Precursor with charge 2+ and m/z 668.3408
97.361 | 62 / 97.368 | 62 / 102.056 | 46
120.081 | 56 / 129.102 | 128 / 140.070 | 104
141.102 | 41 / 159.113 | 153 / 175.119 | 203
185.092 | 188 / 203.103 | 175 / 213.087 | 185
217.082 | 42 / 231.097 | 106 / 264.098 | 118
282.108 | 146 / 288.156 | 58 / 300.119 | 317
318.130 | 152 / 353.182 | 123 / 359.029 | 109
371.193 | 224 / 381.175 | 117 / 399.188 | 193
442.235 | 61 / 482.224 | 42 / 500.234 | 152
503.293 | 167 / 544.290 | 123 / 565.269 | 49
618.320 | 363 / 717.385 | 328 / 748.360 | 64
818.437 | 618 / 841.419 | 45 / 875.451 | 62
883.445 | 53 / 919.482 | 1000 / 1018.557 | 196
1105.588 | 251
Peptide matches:
  ETSVTTVDNTIR [99%]
Molecular formula: C54H94N16O23 | Share of listed intensity explained: 69% | Protein match: Histidine utilization repressor (Pden_4940, A1BBV6) | Organism: Paracoccus denitrificans | Order taken from the database: E1-T2, N9-I11
Peaks accounted for: 175.119 is y1, 503.293 is y4, 618.320 is y5, 717.385 is y6, 818.437 is y7, 919.482 is y8, 1018.557 is y9, 1105.588 is y10, 231.097 is b2, 318.130 is b3, 544.290 is y10-18^2, 213.087 is b2-18, 300.119 is b3-18, 399.188 is b4-18, 500.234 is b5-18, 102.056 is a1, 203.103 is a2, 288.156 is TSV internal

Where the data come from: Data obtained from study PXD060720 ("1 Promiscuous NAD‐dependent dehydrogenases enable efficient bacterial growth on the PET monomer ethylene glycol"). Organism: Paracoccus denitrificans SD1. Sample details: material: cells. Protease: trypsin. Acquisition details: instrument Orbitrap Exploris 480, fragmentation HCD.